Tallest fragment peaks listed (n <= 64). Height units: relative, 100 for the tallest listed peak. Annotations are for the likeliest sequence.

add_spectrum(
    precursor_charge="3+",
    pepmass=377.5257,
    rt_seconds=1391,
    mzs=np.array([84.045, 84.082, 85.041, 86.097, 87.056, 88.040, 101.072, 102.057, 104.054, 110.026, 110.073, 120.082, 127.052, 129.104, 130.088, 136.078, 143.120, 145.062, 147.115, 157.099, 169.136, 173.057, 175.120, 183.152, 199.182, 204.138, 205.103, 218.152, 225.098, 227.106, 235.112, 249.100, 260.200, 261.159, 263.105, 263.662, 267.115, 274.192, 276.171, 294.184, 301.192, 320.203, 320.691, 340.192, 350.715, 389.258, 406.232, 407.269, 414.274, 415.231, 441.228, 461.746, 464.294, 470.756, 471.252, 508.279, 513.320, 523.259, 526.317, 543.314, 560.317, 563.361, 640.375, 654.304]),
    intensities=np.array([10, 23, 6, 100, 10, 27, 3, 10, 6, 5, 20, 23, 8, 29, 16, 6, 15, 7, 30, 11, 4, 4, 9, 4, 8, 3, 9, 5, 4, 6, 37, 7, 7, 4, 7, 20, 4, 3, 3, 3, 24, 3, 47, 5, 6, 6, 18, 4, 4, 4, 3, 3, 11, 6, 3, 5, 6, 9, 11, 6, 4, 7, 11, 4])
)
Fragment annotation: 147.115 -> y1; 260.200 -> y2; 407.269 -> y3; 204.138 -> y3^2+; 464.294 -> y4; 563.361 -> y5; 350.715 -> y6^2+; 415.231 -> y7^2+; 173.057 -> b2; 129.104 -> y1-H2O; 130.088 -> y1-NH3; 389.258 -> y3-H2O; 406.232 -> y7-H2O^2+; 470.756 -> y8-H2O^2+; 471.252 -> y8-NH3^2+; 88.040 -> a1; 145.062 -> a2; 157.099 -> internal VG; 441.228 -> internal HVGF; 84.045 -> immonium E-H2O; 84.082 -> immonium K-NH3; 86.097 -> immonium L/I; 102.057 -> immonium E; 110.073 -> immonium H; 120.082 -> immonium F
Match: DGEEHVGFLK [secure]
Modified residues: none; Molecular formula: C50H75N13O17; Monoisotopic mass: 1129.5404 Da; Matched intensity: 53%; Protein: Endoplasmic reticulum membrane protein complex subunit 7 (EMC7, Q9NPA0); Position in protein: 70-79; Species: Homo sapiens; Observed mass: 1129.555 Da; Termini: one end was not made by the enzyme

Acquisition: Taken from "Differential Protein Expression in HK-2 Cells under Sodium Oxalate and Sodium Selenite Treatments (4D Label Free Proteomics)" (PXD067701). Biological source: Homo sapiens. Protease: trypsin. MS/MS on Q Exactive, fragmentation by HCD.